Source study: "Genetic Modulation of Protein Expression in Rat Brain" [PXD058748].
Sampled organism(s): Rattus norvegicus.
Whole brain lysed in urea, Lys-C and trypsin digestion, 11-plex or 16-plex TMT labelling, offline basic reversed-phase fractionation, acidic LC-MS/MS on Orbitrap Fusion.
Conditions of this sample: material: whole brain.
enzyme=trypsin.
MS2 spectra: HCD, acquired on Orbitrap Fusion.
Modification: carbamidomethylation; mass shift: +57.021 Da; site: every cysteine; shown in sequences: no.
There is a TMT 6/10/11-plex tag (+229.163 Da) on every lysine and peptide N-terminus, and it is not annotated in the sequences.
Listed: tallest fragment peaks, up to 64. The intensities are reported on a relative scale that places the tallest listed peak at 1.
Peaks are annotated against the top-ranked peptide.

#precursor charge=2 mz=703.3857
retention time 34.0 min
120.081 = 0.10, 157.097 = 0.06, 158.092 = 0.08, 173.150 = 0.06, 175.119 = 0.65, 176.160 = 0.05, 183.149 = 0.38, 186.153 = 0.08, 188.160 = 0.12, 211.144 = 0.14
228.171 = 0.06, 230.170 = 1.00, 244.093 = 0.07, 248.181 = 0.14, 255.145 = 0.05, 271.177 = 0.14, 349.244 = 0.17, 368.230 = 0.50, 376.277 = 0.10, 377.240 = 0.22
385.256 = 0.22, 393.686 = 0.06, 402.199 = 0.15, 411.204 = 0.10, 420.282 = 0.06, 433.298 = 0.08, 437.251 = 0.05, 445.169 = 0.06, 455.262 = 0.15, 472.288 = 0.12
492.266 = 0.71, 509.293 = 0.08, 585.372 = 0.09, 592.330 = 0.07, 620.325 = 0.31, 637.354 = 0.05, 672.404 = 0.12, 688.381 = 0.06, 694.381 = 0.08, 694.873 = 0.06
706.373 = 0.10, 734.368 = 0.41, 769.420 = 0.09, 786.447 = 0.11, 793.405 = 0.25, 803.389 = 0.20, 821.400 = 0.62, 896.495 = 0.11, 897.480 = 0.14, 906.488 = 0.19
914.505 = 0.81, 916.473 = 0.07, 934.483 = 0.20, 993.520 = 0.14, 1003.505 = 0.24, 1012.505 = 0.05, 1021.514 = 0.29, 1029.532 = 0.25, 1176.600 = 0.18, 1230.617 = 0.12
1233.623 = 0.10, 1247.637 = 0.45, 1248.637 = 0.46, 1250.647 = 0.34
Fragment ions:
- imm F, 120.081
- y_1-NH3, 158.092
- y_1, 175.119
- internal PI-CO, 183.149
- internal PI, 211.144
- intact tag, 230.170
- internal DQ, 244.093
- y_2-NH3, 271.177
- a_1, 349.244
- y_3-NH3, 368.230
- b_1, 377.240
- y_3, 385.256
- internal NSLS, 402.199
- internal DQNS, 445.169
- y_4-NH3, 455.262
- y_4, 472.288
- b_2, 492.266
- y_5, 585.372
- a_3, 592.330
- b_3, 620.325
- y_6, 672.404
- parent-H2O^2, 694.381
- parent-NH3^2, 694.873
- a_4, 706.373
- b_4, 734.368
- y_7-NH3, 769.420
- y_7, 786.447
- a_5, 793.405
- b_5-H2O, 803.389
- b_5, 821.400
- y_8-H2O, 896.495
- y_8-NH3, 897.480
- a_6, 906.488
- y_8, 914.505
- b_6-H2O, 916.473
- b_6, 934.483
- a_7, 993.520
- b_7-H2O, 1003.505
- y_9-NH3, 1012.505
- b_7, 1021.514
- y_9, 1029.532
Shortlist:
#1 FDQNSLSPIR | 99%
Modified residues: only the fixed ones
Formula: C59[13C]4H101N16[15N]O19
Calculated mass: 1404.7564 Da
Mass error: +0.3 ppm
Matched intensity: 77%
Bonds covered: 8 of 9
Protein: Contactin associated protein family member 4 (Cntnap4, A0ABK0L7V6)
Residues: 232-241
Precursor neutral mass: 1404.757 Da
Stretches of unproven order: P8-I9